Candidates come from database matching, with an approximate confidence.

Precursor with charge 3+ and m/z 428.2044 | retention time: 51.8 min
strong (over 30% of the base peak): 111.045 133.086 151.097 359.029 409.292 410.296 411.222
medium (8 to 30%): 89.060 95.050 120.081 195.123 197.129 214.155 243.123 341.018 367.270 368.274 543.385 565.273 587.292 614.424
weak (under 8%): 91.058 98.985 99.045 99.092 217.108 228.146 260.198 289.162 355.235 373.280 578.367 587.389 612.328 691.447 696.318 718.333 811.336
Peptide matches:
- RAPFDMFENR 90%
Formula: C56H83N17O16S; Monoisotopic mass: 1281.5924 Da; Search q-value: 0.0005; Protein: Heat shock protein 90 (PF3D7_0708400, Q8IC05); Position in protein: 365-374; Organism: Plasmodium falciparum; Observed mass: 1281.591 Da
Identified fragments: 289.162 y2 | 565.273 y4 | 696.318 y5 | 811.336 y6 | 228.146 b2 | 587.292 b5 | 718.333 b6 | 120.081 immonium F

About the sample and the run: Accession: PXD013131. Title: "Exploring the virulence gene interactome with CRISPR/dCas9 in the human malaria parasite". Organism: Plasmodium falciparum 3D7. The study identifies proteins associated with var virulence gene regulatory elements in Plasmodium falciparum by targeting a tagged, catalytically inactive Cas9 to var promoters or introns, cross-linking, and immunoprecipitating chromatin for label-free proteomics. A non-targeted dCas9 strain served as background control, with replicate immunoprecipitations per strain. Experimental condition: strain: 3D7. Enzyme used for proteolysis: trypsin. Setup: Q Exactive HF-X, HCD.